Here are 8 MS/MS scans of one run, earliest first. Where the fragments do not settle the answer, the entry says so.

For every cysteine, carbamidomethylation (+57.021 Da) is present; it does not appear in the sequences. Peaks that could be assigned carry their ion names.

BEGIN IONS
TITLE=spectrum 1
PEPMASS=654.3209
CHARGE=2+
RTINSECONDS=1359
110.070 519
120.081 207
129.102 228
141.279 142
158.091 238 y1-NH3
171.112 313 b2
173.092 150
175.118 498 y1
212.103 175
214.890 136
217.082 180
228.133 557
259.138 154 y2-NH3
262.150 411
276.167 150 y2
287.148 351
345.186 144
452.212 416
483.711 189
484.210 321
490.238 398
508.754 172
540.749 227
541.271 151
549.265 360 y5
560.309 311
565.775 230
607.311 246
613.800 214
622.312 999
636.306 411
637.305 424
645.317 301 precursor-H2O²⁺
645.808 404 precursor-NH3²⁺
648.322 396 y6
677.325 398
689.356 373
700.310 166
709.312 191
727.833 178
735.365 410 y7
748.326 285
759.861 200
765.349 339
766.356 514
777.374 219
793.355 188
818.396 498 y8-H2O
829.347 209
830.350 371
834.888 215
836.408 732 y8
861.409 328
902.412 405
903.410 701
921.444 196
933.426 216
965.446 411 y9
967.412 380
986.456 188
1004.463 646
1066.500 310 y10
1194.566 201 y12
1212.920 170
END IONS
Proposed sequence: LGATETSVGDTTR
Posterior probability: 0.90
Alternative assignments: none
Elemental formula: C52H90N16O23; From protein: non-specific serine/threonine protein kinase (TGME49_239885, S8FAU8); Precursor neutral mass: 1306.627 Da
Probable co-eluting peptide: FRADEEIGGGTR (2+), giving b4 490.238, y7 689.356, b6 748.326, b7 861.409, y9 933.426, y10 1004.463

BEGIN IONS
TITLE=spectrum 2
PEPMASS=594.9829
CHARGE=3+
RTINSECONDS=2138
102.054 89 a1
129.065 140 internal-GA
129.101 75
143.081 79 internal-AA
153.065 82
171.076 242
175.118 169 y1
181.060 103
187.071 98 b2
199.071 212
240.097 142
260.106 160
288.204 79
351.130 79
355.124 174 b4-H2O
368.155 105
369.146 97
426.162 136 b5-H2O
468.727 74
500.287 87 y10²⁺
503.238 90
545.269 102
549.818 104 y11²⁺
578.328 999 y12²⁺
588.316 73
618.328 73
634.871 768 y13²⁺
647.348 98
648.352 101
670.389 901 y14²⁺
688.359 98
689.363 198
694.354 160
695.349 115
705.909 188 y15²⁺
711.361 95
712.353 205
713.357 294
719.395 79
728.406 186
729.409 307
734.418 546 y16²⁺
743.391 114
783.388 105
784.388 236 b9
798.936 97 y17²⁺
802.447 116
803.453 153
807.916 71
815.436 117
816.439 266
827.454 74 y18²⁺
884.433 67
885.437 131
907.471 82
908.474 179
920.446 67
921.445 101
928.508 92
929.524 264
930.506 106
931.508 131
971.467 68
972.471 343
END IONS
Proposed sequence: EGEGAALGVSGK[Trimethyl]AVPGGER
Posterior probability: 0.75
Alternative assignments: none
Precursor neutral mass: 1781.927 Da

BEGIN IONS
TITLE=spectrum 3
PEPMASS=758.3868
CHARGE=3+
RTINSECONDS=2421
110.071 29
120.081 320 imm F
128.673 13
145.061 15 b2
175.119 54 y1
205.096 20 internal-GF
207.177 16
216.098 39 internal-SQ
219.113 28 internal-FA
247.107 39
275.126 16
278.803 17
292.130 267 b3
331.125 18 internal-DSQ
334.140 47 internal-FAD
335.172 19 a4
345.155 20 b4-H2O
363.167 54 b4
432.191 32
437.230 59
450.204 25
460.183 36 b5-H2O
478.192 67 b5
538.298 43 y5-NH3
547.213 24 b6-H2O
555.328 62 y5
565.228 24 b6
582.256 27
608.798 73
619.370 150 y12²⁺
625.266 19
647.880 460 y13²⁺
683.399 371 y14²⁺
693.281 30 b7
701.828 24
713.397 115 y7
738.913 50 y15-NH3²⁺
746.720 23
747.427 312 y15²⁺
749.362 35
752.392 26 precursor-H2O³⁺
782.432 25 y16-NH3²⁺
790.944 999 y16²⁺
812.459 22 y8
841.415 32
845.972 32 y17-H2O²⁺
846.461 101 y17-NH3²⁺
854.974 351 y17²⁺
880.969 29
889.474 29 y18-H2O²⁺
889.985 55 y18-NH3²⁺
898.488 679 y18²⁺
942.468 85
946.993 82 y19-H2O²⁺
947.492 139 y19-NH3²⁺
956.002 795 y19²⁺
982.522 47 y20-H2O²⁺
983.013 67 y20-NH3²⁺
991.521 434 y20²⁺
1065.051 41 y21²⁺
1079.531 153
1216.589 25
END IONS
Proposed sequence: SGFADSQSQAGPAK[Trimethyl]SVSAPPVSR
Posterior probability: 0.85
Alternative assignments: none
Elemental formula: C97H157N29O34; From protein: Eukaryotic translation initiation factor 2A (TGME49_258740, A0A125YPB8); Precursor neutral mass: 2272.139 Da

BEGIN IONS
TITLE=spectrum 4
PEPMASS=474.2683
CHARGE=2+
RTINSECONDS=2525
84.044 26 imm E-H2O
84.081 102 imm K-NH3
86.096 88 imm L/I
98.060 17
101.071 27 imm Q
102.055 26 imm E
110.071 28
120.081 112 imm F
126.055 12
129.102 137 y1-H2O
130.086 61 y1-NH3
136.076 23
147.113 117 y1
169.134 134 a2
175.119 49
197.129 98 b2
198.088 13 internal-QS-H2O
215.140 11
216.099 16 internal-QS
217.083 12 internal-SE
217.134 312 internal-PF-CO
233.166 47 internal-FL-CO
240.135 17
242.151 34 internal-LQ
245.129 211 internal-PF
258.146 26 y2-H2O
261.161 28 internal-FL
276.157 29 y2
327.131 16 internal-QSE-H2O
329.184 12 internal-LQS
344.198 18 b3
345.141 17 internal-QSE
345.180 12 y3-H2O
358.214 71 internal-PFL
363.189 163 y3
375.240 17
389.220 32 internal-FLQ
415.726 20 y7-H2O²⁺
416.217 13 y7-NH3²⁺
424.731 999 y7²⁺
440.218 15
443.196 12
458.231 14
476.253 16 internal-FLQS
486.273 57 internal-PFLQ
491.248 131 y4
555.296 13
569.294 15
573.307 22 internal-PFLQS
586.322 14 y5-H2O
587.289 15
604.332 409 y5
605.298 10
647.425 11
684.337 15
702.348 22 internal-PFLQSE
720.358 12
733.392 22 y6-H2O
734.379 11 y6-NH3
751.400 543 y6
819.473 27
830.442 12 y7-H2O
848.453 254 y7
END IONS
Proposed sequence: VPFLQSEK
Posterior probability: 0.90
Alternative assignments: none
Elemental formula: C44H70N10O13; From protein: RING-type E3 ubiquitin transferase (TGME49_261450, S8GLX9); Precursor neutral mass: 946.522 Da

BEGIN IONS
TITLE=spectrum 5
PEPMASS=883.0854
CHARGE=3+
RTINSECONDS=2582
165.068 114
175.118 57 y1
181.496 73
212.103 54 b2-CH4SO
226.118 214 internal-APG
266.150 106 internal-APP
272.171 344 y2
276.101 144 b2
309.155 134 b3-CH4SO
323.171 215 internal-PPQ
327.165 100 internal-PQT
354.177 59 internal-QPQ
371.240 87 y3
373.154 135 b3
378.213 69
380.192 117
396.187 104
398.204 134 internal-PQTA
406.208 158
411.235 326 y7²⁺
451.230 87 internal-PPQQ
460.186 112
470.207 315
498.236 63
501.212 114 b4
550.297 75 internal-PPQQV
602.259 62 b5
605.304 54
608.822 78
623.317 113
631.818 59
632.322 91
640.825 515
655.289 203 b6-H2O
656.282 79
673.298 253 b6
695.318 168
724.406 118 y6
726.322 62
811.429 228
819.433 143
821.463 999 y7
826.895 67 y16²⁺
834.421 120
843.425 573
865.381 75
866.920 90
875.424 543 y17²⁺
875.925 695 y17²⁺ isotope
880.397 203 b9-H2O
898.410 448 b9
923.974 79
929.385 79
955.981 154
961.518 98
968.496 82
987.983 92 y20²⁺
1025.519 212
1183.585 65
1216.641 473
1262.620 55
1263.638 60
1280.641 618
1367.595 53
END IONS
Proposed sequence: M[Oxidation]QPQTAPGAPPAGM[Dioxidation]PGTGMPPQQVPR
Posterior probability: 0.25
Alternative assignments: M[Oxidation]QPQTAPGAPPAGMPGTGM[Dioxidation]PPQQVPR (0.15)
Precursor neutral mass: 2646.234 Da

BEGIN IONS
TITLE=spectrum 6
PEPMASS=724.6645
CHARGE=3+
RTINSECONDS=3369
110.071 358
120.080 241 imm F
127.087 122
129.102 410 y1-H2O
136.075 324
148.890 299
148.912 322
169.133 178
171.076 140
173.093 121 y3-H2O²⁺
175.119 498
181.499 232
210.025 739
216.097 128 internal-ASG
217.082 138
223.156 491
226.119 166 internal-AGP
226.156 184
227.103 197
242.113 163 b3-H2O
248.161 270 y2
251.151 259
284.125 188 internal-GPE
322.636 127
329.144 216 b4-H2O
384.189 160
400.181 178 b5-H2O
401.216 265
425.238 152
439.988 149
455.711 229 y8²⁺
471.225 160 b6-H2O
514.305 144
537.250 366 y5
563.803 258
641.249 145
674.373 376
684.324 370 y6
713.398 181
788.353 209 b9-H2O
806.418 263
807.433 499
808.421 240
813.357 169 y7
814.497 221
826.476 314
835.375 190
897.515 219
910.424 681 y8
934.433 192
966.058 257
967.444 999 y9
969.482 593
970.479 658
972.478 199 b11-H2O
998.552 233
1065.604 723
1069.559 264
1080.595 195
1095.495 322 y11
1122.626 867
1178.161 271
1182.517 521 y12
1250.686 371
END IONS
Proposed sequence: ASTSAATSELASGAGPEFSSDTK
Posterior probability: 0.90
Alternative assignments: none
Elemental formula: C89H142N24O39; From protein: Uncharacterized protein (TGME49_209500, S8GKG9); Precursor neutral mass: 2170.972 Da

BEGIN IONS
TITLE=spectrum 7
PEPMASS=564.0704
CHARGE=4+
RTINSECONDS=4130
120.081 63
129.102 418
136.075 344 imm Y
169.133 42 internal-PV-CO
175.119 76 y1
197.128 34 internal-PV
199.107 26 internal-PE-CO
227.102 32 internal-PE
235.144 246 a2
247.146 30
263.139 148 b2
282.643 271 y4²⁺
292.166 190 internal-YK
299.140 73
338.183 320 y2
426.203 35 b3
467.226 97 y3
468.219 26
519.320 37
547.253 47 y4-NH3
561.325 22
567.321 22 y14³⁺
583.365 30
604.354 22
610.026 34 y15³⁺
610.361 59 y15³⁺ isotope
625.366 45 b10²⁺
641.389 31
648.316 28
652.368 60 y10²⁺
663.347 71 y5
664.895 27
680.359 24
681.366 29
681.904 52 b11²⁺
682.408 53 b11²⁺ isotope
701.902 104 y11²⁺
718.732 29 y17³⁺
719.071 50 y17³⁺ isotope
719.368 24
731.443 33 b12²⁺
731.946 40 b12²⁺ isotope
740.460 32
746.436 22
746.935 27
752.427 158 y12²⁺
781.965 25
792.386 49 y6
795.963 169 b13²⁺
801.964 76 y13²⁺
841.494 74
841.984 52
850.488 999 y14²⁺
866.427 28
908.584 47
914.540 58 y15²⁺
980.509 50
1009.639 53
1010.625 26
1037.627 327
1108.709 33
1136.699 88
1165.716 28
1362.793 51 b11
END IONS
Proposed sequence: VYYKPVTVEK[Trimethyl]IVEVPEYR
Posterior probability: 0.85
Alternative assignments: none
Elemental formula: C108H169N23O29; From protein: Alveolin domain containing intermediate filament IMC14 (ALV9, A0A125YGR4); Precursor neutral mass: 2252.252 Da

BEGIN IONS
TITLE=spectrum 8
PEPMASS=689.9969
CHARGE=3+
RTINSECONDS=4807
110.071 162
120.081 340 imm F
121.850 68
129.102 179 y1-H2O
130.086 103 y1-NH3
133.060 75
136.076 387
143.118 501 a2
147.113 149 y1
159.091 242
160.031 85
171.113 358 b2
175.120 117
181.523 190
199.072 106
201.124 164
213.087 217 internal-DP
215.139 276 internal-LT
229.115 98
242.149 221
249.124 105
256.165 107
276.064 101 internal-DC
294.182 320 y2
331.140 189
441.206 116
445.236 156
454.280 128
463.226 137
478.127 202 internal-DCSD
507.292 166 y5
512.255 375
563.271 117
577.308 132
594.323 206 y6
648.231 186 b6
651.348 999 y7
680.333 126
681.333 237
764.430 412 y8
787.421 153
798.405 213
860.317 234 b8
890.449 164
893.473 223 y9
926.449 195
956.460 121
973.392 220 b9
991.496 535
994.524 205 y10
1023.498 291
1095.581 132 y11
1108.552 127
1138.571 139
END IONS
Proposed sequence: AVDCSDPDLTTELGSGGVFK
Posterior probability: 0.90
Alternative assignments: none
Elemental formula: C87H138N22O34S; From protein: Cysteine repeat modular protein B (TGRH88_015880, A0A7J6KC99); Precursor neutral mass: 2066.969 Da

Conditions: Source organism: Toxoplasma gondii ME49. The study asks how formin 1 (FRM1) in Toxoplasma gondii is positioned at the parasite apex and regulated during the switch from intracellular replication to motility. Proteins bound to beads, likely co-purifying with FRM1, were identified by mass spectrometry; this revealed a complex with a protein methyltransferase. Digestion protease: trypsin. Data were collected on Orbitrap Eclipse.